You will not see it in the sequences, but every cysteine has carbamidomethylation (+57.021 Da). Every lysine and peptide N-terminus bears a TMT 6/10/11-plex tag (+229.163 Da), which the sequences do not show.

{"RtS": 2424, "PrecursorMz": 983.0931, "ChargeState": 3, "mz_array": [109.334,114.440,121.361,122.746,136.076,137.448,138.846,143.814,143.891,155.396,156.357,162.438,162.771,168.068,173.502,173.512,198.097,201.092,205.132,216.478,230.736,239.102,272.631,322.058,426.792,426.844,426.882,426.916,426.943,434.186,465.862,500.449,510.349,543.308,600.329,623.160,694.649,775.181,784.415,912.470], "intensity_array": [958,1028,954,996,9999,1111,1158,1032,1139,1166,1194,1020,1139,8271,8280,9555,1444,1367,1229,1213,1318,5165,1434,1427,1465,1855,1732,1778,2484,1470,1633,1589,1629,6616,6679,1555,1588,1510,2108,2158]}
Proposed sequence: QGGAGPSQGSGGGTGGSVYTEDNDDDLYG
Assignment confidence: possible
Alternatives: none
Observed mass: 2946.257 Da
Peaks accounted for: 136.076 -> Y immonium, 600.329 -> b5, 543.308 -> b4, 239.102 -> y2, 912.470 -> b8, 784.415 -> b7

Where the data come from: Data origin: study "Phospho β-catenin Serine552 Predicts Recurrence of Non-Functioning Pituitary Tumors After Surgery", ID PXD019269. The sample is from Homo sapiens. Experimental condition: material: pituitary tumour tissue; clinical group: non-functioning pituitary tumour; extract: TiO2 phosphopeptide enrichment; tmt channels: non-invasive/non-recurrent (126), invasive (127, 129), recurrent (130); fraction: bRPLC fraction 1. The protein sample was treated with trypsin for digestion. Instrument: LTQ Orbitrap; fragmentation: HCD.